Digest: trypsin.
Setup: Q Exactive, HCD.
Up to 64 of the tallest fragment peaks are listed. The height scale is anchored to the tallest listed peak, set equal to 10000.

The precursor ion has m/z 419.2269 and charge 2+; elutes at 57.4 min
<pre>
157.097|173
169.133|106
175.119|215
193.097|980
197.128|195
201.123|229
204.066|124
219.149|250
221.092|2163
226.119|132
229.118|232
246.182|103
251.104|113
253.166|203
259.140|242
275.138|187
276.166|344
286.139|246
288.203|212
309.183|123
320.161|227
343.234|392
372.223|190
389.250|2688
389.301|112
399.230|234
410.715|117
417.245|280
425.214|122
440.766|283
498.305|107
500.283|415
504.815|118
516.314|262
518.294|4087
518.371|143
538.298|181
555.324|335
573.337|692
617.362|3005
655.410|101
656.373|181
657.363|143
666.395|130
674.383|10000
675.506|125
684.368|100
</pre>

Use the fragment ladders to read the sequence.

The precursor sits at m/z 419.2269 with charge 2+, so the neutral mass is 836.439 Da.

y ladder (C-terminus first), start = water + proton (19.018):
y2 276.166: +257.148 = possibly E + K, or R + T (order not shown)
y3 389.250: +113.084 = L/I
y4 518.294: +129.044 = E
y5 617.362: +99.068 = V
y6 674.383: +57.021 = G
From the end of the y ladder to the whole peptide (MH+): 163.06 = Y

b series, read from the N-terminus, beginning at a proton (1.007):
b2 221.092: +220.085 = possibly G + Y (order not shown)
b3 320.161: +99.069 = V

Reading, N- to C-terminus: YGVEL[gap 257.148] (unresolved stretches are given as masses). Each L may be isoleucine.

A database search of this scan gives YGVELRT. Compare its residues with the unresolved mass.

The gap of 257.148 is RT, calculated 257.149.
The peptide's calculated mass is 836.439 Da.

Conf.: almost certain, 99%
Labelled peaks:
157.097  int(GV)
193.097  a2
201.123  int(VE-CO)
221.092  b2
229.118  int(VE)
259.140  y2-NH3
276.166  y2
286.139  int(GVE)
309.183  y5^2+
320.161  b3
372.223  y3-NH3
389.250  y3
410.715  precursor-NH3^2+
498.305  int(VELR)
500.283  y4-H2O
518.294  y4
617.362  y5
656.373  y6-H2O
657.363  y6-NH3
674.383  y6